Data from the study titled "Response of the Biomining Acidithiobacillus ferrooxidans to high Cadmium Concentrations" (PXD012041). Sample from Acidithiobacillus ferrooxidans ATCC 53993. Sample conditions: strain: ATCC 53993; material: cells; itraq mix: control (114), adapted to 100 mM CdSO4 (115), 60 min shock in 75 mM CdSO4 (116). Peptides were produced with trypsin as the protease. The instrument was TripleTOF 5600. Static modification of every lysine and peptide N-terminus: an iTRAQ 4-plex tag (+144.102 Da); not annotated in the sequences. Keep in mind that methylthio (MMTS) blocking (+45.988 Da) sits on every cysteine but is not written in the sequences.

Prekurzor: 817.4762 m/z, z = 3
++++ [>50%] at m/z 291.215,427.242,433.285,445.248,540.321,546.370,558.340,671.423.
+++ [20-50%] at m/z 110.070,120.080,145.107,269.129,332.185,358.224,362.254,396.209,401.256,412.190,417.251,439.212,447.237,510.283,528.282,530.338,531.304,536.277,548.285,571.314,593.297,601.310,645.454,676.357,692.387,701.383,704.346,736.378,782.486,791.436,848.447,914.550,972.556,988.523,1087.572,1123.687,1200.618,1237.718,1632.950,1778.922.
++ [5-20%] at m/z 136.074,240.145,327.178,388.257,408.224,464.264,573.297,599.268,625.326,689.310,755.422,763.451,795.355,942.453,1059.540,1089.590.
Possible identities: {"VNSLIFPGLQGGPLMHVIAAK": "99%"}
Calculated monoisotopic mass: 2449.4123 Da | Matched intensity: 49% | Bonds covered: 14 of 20 | Species: Acidithiobacillus ferrooxidans
Assigned peaks: 110.070: imm(H), 120.080: imm(F), 291.215: y1, 358.224: b2, 362.254: y2, 417.251: a3, 427.242: b3-H2O, 433.285: y3, 445.248: b3, 540.321: b4-H2O, 546.370: y4, 558.340: b4, 645.454: y5, 671.423: b5, 782.486: y6, 972.556: b8, 1123.687: y9, 1237.718: y11, 1632.950: y15